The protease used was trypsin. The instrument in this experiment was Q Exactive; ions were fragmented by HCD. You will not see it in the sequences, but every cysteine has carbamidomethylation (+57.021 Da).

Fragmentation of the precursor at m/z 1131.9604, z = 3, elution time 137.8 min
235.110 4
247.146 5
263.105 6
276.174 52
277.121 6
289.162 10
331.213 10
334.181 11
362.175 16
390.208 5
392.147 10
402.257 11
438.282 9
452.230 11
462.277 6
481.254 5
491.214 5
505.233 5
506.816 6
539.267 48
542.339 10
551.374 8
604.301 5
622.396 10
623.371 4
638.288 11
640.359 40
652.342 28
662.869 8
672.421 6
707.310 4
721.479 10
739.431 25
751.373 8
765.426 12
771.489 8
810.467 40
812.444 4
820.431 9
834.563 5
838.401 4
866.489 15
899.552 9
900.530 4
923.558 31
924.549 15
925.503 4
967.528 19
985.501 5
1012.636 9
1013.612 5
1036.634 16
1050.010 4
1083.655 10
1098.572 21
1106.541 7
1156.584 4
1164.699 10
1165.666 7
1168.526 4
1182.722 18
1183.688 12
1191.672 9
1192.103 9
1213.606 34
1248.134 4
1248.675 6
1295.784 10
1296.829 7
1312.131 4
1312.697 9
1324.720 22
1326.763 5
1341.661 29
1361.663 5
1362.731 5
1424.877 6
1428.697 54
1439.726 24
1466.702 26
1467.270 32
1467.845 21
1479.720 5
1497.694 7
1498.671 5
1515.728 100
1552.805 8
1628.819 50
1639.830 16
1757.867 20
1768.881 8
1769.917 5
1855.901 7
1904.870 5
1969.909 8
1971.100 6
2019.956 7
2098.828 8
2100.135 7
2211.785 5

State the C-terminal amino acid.
Arginine, symbol R.

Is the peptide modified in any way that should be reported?
Modifications to report: none.

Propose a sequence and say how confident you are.
  SVFKPIVQIAVIENSESLDCQLLAVTHAGVR: near certain, 99%

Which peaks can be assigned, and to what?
{"331.213": "y3", "334.181": "b3", "402.257": "y4", "462.277": "b4", "506.816": "b9++", "542.339": "b10++", "622.396": "int. PIVQIA", "640.359": "y6", "662.869": "y12++", "672.421": "b6", "739.431": "y7", "771.489": "b7", "810.467": "y8", "820.431": "y15++", "899.552": "b8", "923.558": "y9", "985.501": "y18++", "1012.636": "b9", "1036.634": "y10", "1050.010": "y19++", "1083.655": "b10", "1106.541": "y20++", "1164.699": "y11", "1182.722": "b11", "1248.134": "y23++", "1295.784": "b12", "1324.720": "y12", "1424.877": "b13", "1439.726": "y13", "1552.805": "y14", "1639.830": "y15", "1768.881": "y16", "1855.901": "y17"}

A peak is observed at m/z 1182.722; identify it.
m/z 1182.722 is due to b11, that is, the first 11 residues (SVFKPIVQIAV), charge 1+.